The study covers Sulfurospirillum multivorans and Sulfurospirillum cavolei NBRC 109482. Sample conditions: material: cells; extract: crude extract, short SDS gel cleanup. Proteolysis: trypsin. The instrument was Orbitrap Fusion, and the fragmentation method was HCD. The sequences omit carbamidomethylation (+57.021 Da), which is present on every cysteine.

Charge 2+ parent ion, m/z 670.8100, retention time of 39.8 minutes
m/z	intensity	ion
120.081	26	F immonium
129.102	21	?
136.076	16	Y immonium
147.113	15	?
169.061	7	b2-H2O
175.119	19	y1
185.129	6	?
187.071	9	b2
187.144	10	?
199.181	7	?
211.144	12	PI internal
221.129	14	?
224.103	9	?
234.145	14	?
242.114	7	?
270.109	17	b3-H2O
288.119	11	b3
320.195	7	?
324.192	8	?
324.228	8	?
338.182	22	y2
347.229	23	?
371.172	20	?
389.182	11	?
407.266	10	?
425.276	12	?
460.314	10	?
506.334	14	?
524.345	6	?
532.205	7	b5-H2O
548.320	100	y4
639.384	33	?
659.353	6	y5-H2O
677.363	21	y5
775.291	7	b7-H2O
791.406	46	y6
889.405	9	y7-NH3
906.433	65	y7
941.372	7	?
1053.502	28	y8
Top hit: EGTFDNEPIYR
ID confidence: secure
Modifications: none
Molecular formula: C59H85N15O21
Bonds covered: 8 of 10
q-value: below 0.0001
From protein: Probable endolytic peptidoglycan transglycosylase RlpA (rlpA, A0AA86AKI7)
Position in protein: 210-220
Residues the ladder does not order: E1-G2, P8-I9